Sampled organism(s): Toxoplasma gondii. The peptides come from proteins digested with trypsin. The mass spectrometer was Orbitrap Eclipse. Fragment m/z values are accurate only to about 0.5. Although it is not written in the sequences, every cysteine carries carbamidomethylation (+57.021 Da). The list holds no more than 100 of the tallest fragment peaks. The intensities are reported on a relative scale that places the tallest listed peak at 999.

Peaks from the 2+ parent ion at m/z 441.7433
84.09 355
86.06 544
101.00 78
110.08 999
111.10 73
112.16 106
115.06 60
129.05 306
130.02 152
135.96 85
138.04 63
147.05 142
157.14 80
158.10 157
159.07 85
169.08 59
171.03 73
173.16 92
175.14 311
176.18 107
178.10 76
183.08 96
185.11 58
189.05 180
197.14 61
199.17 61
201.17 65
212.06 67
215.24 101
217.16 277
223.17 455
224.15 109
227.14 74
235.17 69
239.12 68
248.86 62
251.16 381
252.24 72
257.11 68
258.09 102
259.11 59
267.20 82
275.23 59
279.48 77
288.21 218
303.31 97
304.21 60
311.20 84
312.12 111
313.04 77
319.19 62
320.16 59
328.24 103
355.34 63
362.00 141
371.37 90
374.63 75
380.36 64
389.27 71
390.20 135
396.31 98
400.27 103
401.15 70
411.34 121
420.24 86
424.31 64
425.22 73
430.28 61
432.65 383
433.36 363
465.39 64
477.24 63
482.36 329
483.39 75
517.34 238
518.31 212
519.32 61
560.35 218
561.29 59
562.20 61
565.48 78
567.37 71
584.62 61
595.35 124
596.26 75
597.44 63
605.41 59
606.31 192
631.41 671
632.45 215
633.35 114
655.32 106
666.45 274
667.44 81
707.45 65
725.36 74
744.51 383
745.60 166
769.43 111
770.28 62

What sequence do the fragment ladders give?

A precursor at m/z 441.7433 with charge 2+ means a neutral mass of 881.472 Da.

The y series is read from the C-terminus and starts from water plus a proton (19.018):
y1 175.14: +156.12 = R
y2 312.12: +136.98 = H
y3 411.34: +99.22 = V
y4 482.36: +71.02 = A
y5 595.35: +112.99 = L/I
y6 666.45: +71.10 = A
Gap from the last y ion to MH+: 216.03 = a mass that would fit D + T, or E + S

Stepping through the b ions from the N-terminus, beginning from a proton (1.007):
b2 217.16: +216.15 = a mass that would fit D + T, or E + S
b3 288.21: +71.05 = A

That gives <216.15>ALAVHR; these steps do not settle the rest. Leu and Ile weigh the same, so both are written L.

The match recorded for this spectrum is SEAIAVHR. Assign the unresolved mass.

The gap of 216.15 is SE, calculated 216.075.
Peptide mass: 881.472 Da (calculated).

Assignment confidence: firm
Interpreted peaks: 175.14 (y1 +R), 312.12 (y2 +H), 411.34 (y3 +V), 482.36 (y4 +A), 595.35 (y5 +I), 666.45 (y6 +A), 217.16 (b2 +SE), 288.21 (b3 +A), 157.14 (y1-18), 199.17 (b2-18), 432.65 (precursor-18(2+)), 86.06 (immonium L/I), 110.08 (immonium H), 483.39 (y4+i), 667.44 (y6+i)